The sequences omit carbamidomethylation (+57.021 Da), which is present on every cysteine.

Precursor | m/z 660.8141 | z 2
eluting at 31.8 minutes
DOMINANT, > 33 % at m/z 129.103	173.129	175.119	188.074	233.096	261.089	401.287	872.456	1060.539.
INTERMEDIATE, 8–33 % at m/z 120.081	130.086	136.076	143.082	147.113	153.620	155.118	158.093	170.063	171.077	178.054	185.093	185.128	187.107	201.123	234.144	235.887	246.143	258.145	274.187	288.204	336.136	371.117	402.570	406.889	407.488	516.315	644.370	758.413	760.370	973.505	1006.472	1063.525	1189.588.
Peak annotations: 175.119 is y1 +R | 288.204 is y2 +I | 401.287 is y3 +L | 516.315 is y4 +D | 644.370 is y5 +Q | 758.413 is y6 +N | 872.456 is y7 +N | 973.505 is y8 +T | 1060.539 is y9 +S | 1189.588 is y10 +E | 261.089 is b2 +ME | 158.093 is y1-NH3 | 233.096 is a2
What it could be:
1. MESTNNQDLIR - 0.99
Elemental formula: C52H89N17O21S | Calculated mass: 1319.6140 Da | Backbone bonds with an ion: 10 of 10 | Neutral mass: 1319.614 Da

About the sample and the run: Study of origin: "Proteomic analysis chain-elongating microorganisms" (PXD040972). Recorded for this sample: organism: Clostridium kluyveri-dominated enrichment culture; material: cell pellet; medium: mineral medium. Protease used: trypsin. Spectra from Q Exactive, fragmentation method HCD.